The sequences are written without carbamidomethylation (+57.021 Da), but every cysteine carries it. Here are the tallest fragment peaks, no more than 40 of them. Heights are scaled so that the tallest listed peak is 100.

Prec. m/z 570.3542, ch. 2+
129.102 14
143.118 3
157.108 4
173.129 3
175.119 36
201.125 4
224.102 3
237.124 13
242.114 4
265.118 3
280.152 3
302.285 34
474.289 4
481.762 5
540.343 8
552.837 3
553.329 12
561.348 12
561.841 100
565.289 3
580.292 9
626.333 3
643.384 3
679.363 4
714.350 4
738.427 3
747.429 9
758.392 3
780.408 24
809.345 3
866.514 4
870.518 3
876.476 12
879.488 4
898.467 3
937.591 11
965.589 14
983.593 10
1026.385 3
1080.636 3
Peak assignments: precursor-NH3++ at 561.841; y1 at 175.119; b9 at 965.589; precursor-H2O++ at 561.348; a9 at 937.591; y9 at 983.593; b9-H2O++ at 474.289; y1-H2O at 157.108; internal-GPS at 242.114; b8 at 866.514; y6 at 643.384; y8 at 870.518; b7 at 738.427; internal-GPS-H2O at 224.102
Candidate: RLNIGPSKVR - near certain
Modified residues: none
Formula: C49H90N18O13
Intensity explained: 53%
Bonds covered: 6 of 9
Neutral mass: 1138.694 Da
Residues whose order the peaks leave open: N3-I4, G5-S7

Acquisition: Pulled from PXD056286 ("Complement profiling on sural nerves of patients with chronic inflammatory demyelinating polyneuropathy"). Sample from Homo sapiens. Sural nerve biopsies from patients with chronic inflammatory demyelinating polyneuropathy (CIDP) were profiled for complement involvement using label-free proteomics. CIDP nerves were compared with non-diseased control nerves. The peptides result from digestion with trypsin. Spectra were recorded on Q Exactive HF using HCD fragmentation.